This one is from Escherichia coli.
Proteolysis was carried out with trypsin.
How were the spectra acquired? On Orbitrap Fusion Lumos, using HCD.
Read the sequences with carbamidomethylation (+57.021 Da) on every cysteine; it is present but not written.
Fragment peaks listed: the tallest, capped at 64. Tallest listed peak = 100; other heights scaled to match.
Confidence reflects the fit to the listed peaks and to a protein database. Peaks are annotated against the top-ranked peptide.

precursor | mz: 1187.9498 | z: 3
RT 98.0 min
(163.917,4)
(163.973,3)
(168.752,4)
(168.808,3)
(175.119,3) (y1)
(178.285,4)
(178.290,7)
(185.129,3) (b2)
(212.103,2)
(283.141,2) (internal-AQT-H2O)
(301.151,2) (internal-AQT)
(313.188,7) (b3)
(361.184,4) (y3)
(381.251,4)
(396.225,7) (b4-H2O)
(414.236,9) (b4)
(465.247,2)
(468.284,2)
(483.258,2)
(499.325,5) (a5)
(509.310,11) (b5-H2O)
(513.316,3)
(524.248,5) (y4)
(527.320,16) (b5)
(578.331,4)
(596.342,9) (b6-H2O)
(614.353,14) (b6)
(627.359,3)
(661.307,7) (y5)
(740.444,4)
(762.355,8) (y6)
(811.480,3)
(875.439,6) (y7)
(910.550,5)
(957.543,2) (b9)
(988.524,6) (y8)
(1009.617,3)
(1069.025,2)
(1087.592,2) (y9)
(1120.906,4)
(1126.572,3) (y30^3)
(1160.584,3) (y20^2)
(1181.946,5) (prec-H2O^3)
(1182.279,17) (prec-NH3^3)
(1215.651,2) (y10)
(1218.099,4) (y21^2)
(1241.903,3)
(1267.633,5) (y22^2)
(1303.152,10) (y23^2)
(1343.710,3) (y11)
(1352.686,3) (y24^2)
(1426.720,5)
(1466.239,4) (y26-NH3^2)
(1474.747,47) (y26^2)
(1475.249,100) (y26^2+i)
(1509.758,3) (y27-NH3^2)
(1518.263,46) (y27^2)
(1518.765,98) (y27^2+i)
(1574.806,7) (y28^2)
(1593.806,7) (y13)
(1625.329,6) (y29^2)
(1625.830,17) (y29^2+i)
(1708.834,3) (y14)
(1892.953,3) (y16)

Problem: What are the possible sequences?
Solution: LAQTLSPFVAVDALNEALDSYQQVLLTHYGER 99%